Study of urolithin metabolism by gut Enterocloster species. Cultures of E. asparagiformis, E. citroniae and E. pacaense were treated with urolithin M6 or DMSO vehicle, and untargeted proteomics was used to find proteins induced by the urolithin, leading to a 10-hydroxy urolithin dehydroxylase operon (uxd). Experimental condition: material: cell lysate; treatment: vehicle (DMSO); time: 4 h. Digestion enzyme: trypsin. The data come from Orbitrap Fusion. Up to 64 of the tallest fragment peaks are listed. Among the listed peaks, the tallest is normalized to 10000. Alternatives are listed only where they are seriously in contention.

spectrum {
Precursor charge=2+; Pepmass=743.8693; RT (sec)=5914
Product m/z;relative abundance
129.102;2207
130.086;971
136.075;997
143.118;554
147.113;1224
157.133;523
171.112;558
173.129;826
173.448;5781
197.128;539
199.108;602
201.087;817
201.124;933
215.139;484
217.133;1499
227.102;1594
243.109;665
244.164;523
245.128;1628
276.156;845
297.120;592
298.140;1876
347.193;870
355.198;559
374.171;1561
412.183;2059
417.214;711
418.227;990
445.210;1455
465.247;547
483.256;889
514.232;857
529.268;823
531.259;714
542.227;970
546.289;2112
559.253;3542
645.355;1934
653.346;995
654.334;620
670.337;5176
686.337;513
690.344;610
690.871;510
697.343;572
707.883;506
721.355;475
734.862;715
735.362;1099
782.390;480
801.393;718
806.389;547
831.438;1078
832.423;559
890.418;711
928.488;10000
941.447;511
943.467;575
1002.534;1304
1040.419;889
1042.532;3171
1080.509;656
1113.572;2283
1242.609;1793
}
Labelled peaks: 129.102 = y(1)-H2O | 130.086 = y(1)-NH3 | 147.113 = y(1) | 199.108 = int PE-CO | 201.087 = int EA | 217.133 = a(2) | 227.102 = int PE | 245.128 = b(2) | 276.156 = y(2) | 298.140 = int PEA | 347.193 = y(3) | 374.171 = b(3) | 412.183 = int PEAN | 417.214 = a(4) | 418.227 = y(4) | 445.210 = b(4) | 529.268 = y(5)-NH3 | 531.259 = a(5) | 542.227 = b(5)-NH3 | 546.289 = y(5) | 559.253 = b(5) | 645.355 = y(6) | 670.337 = y(12)++ | 734.862 = precursor-H2O++ | 735.362 = precursor-NH3++ | 831.438 = y(7) | 928.488 = y(8) | 941.447 = b(8) | 1042.532 = y(9) | 1113.572 = y(10) | 1242.609 = y(11)
Putative peptide: FPEANPWVQAAEK (prob. 99%)
Elemental formula: C69H99N17O20; Precursor mass error: -0.8 ppm; Neutral mass: 1485.724 Da; Stretches of unproven order: none